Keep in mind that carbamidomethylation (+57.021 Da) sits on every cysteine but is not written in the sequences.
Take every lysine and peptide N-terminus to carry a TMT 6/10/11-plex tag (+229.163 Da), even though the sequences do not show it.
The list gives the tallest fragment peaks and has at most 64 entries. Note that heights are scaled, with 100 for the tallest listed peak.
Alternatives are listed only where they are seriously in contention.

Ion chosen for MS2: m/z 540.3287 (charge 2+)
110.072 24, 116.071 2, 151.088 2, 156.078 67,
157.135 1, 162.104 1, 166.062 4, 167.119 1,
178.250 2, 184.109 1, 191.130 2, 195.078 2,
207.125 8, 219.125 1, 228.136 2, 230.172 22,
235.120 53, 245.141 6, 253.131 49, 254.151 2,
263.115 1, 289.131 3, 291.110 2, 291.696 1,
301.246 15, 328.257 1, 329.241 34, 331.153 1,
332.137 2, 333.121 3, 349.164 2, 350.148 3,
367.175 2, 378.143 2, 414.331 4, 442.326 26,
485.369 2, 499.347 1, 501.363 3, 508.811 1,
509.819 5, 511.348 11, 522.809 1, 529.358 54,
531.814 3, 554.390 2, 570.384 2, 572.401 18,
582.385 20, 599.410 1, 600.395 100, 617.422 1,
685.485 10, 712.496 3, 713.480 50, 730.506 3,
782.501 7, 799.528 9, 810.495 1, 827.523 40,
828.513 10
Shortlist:
1. VISAINPH	secure, 99%
Modifications: only the fixed ones | Precursor mass error: +8.4 ppm | Intensity explained: 87% | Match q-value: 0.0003 | From protein: Radical SAM domain protein (Dhaf_2654, B8FW68) | Termini: one end was not made by the enzyme | Stretches of unproven order: none
Peak assignments: 600.395 is b4, 156.078 is y1, 529.358 is b3, 235.120 is y2-18, 713.480 is b5, 253.131 is y2, 827.523 is b6, 329.241 is b1, 442.326 is b2, 110.072 is imm. H, 230.172 is cleaved tag, 582.385 is b4-18, 572.401 is a4, 301.246 is a1, 511.348 is b3-18, 685.485 is a5, 799.528 is a6, 414.331 is a2, 501.363 is a3, 531.814 is precursor-17(2+), 350.148 is y3-17, 228.136 is int(IN), 349.164 is y3-18, 367.175 is y3, 810.495 is b6-17

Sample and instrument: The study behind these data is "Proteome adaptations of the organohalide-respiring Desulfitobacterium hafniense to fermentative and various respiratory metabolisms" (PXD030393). The specimen is from Desulfitobacterium hafniense DCB-2. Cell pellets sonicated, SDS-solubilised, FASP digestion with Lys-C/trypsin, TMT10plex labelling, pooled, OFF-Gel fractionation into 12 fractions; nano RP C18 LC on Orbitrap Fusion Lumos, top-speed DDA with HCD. Conditions of this sample: strain: DCB-2; material: cells; extract: OFF-Gel peptide fraction; fraction: 10. Proteins were subjected to digestion with trypsin. These are HCD spectra acquired on Orbitrap Fusion Lumos.